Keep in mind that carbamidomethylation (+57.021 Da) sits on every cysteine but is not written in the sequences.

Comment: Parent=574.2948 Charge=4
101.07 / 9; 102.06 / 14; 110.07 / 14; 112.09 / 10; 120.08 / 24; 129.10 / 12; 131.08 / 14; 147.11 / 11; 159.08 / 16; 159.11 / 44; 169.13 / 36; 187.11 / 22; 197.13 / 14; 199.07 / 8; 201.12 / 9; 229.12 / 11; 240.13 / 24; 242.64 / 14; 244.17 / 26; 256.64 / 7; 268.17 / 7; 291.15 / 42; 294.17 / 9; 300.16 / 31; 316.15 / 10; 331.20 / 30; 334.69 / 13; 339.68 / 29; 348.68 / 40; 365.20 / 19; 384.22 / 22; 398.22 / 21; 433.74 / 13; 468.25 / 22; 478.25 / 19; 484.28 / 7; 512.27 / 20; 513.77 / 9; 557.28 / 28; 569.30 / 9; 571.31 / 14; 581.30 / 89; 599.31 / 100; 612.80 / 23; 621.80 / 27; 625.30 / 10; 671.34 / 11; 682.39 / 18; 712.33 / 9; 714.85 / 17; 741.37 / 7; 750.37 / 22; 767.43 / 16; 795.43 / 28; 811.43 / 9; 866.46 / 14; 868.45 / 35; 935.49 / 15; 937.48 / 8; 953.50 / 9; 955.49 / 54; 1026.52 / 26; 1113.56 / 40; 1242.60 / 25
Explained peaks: {"b5": 599.31, "b5-H2O": 581.30, "y9": 955.49, "int. SV-CO": 159.11, "b5-H2O++": 291.15, "y11": 1113.56, "b6++": 348.68, "int. PV-CO": 169.13, "y8": 868.45, "b5++": 300.16, "y3": 331.20, "b6-H2O++": 339.68, "b7": 795.43, "y11++": 557.28, "y12++": 621.80, "y2": 244.17, "y10": 1026.52, "y12": 1242.60, "Imm-F": 120.08, "y12-H2O++": 612.80, "int. SV": 187.11, "y15++": 750.37, "b7++": 398.22, "b4": 512.27, "b3": 365.20, "y9++": 478.25, "y6": 682.39, "y14++": 714.85, "a7": 767.43, "int. AS": 159.08, "b9-H2O": 935.49, "a5": 571.31, "int. AS-CO": 131.08, "int. PV": 197.13, "b8": 866.46, "Imm-E": 102.06, "Imm-H": 110.07, "b8++": 433.74, "y1-H2O": 129.10, "y1": 147.11, "int. VE": 229.12, "y13++": 671.34, "int. SVE": 316.15, "Imm-R-NH3": 112.09, "y10++": 513.77, "int. VE-CO": 201.12, "b9": 953.50, "y7": 811.43, "b2": 294.17, "y9-H2O": 937.48, "int. PVA": 268.17, "y15-H2O++": 741.37, "b4++": 256.64, "a4": 484.28}
First choice: RHAFSPVASVESASGETLHSPK
Assignment confidence: 0.99
Not ruled out: none close
Calculated mass: 2293.1451 Da
Intensity explained: 90%
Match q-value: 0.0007
Protein match: Alpha-2-HS-glycoprotein (Ahsg, P29699)
Protein's organism: Mus musculus
Measured neutral mass: 2293.150 Da

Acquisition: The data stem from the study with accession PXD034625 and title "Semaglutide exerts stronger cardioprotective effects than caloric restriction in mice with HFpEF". Material from Mus musculus was analysed. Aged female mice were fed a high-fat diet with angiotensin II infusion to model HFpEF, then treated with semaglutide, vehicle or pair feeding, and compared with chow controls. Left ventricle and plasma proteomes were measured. Enzyme: trypsin. The method of fragmentation was HCD.